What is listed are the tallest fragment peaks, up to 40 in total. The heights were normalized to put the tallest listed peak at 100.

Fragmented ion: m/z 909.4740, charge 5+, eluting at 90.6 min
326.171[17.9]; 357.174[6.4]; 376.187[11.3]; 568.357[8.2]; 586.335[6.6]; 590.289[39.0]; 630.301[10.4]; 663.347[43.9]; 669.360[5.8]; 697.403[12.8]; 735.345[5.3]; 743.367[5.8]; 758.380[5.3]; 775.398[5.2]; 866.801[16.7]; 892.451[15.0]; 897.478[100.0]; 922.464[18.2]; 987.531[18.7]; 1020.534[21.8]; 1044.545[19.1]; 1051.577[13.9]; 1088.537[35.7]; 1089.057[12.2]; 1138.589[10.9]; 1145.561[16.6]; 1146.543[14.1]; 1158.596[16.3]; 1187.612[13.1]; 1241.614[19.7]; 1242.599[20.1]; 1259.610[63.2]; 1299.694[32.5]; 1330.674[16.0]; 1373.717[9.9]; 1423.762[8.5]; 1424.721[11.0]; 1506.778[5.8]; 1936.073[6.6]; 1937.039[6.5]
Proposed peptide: IDQLDREQFNPEVITFPIIVHFGIRPAQLSYAGDPQYQK
Estimated probability: 60%
Runners-up: none
Ion assignments:
326.171[17.9] int(PEV); 357.174[6.4] b3; 376.187[11.3] ?; 568.357[8.2] ?; 586.335[6.6] ?; 590.289[39.0] ?; 630.301[10.4] b10^2+; 663.347[43.9] y5; 669.360[5.8] ?; 697.403[12.8] ?; 735.345[5.3] ?; 743.367[5.8] ?; 758.380[5.3] ?; 775.398[5.2] ?; 866.801[16.7] y23^3+; 892.451[15.0] ?; 897.478[100.0] ?; 922.464[18.2] ?; 987.531[18.7] ?; 1020.534[21.8] ?; 1044.545[19.1] ?; 1051.577[13.9] ?; 1088.537[35.7] y19^2+; 1089.057[12.2] ?; 1138.589[10.9] ?; 1145.561[16.6] b9; 1146.543[14.1] ?; 1158.596[16.3] ?; 1187.612[13.1] ?; 1241.614[19.7] b10-18; 1242.599[20.1] b10-17; 1259.610[63.2] b10; 1299.694[32.5] y23^2+; 1330.674[16.0] ?; 1373.717[9.9] ?; 1423.762[8.5] y25^2+; 1424.721[11.0] ?; 1506.778[5.8] ?; 1936.073[6.6] ?; 1937.039[6.5] ?

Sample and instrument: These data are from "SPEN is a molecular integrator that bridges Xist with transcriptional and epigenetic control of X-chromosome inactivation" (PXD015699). The biological source of the sample is Mus musculus. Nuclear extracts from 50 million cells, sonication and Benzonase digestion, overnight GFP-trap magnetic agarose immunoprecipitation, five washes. Cleavage enzyme: trypsin. Acquisition: HCD on Q Exactive HF-X.